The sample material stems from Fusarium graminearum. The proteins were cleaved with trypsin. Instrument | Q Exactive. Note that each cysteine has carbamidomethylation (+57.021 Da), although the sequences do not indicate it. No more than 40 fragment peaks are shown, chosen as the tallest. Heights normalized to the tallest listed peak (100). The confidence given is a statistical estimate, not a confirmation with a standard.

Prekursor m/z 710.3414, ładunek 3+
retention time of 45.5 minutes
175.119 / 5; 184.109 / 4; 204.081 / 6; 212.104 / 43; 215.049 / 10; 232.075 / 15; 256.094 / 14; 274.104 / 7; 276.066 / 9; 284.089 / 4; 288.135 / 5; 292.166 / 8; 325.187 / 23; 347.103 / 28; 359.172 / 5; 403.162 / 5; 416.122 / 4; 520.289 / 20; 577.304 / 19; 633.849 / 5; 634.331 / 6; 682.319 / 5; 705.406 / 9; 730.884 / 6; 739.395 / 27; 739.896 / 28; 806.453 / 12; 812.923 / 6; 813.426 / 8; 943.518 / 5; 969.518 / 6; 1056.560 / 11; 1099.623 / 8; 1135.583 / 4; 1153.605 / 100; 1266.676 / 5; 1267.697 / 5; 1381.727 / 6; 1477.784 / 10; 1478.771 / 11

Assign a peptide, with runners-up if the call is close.
ACDASFPNLPSYTGKPFTR (confidence 99%)

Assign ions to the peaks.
{"175.12": "y1", "184.11": "internal PN-CO", "204.08": "a2", "212.10": "internal PN", "232.08": "b2", "256.09": "internal DAS-H2O", "274.10": "internal DAS", "276.07": "internal CD", "325.19": "internal PNL", "347.10": "b3", "359.17": "internal FPN", "520.29": "y4", "577.30": "y10++", "633.85": "y11++", "705.41": "y6", "730.88": "y13-NH3++", "739.40": "y13++", "739.90": "y13++ iso1", "806.45": "y7", "812.92": "y14++", "813.43": "y14++ iso1", "969.52": "y8", "1135.58": "y10-H2O", "1153.61": "y10", "1266.68": "y11", "1477.78": "y13"}

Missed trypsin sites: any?
It has none.

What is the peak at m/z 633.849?
For m/z 633.849, the assignment is y11++: the last 11 residues (LPSYTGKPFTR), charge 2+.

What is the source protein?
NAD dependent epimerase/dehydratase (FUG_LOCUS170334, A0A4E9E6S6, Gibberella zeae), residues 58 to 76.